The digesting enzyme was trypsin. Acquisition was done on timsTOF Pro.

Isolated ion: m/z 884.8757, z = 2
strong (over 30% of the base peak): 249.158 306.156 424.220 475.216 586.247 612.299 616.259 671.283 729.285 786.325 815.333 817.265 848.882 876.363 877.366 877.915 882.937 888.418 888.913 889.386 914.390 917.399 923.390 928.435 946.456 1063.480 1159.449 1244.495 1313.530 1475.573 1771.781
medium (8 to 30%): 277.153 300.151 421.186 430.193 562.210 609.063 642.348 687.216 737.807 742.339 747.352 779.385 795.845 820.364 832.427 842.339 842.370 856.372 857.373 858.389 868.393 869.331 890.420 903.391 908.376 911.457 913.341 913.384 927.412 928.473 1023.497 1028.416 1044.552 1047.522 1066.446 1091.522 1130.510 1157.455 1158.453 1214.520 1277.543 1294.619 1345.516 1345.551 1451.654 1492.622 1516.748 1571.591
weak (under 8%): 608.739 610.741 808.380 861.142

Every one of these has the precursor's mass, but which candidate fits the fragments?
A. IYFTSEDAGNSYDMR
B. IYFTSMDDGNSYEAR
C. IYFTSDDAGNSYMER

IYFTSEDAGNSYDMR, labeled A. Matching b and y ions: 15 for A, 7 for B and 11 for C.

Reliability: 0.99
Ions assigned:
  306.156 y2
  421.186 y3
  671.283 y5
  842.339 y7
  913.384 y8
  1028.416 y9
  1157.455 y10
  1244.495 y11
  1345.516 y12
  1492.622 y13
  277.153 b2
  424.220 b3
  612.299 b5
  856.372 b7
  927.412 b8
  1475.573 y13-NH3
  737.807 y13-H2O²⁺
  249.158 a2
  876.363 parent-NH3²⁺